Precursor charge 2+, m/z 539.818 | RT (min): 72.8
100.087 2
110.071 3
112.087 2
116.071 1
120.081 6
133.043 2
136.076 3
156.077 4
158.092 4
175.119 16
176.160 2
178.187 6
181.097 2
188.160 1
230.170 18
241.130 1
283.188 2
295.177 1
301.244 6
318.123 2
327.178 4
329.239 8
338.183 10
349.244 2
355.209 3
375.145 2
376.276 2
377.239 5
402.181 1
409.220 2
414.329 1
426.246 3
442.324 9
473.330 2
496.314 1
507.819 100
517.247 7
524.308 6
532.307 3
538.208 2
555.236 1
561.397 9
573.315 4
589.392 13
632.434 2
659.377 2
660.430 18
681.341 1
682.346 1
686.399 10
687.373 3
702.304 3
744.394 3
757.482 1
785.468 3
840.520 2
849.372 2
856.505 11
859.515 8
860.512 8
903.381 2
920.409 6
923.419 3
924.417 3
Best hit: [TMT6plex]-VLFAPM[Oxidation]R
ID confidence: 98%
Modifications: a TMT 6/10/11-plex tag on the N-terminus and oxidation on M6
Bond coverage: 6 of 6
Ion assignments:
175.119: y(1)
329.239: b(1)
442.324: b(2)
589.392: b(3)
660.430: b(4)
757.482: b(5)
158.092: y(1)-NH3
355.209: y(3)-CH4SO
402.181: y(3)-NH3
426.246: y(4)-CH4SO
573.315: y(5)-CH4SO
686.399: y(6)-CH4SO
840.520: b(6)-CH4SO
301.244: a(1)
414.329: a(2)
561.397: a(3)
632.434: a(4)
507.819: prec-CH4SO++
112.087: Imm-R-NH3
120.081: Imm-F
230.170: whole tag

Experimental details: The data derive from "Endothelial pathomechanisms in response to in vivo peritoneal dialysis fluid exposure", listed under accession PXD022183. This one is from Homo sapiens. Proteins were proteolysed with trypsin. Mass spectrometer: Q Exactive. Fragmentation method: HCD.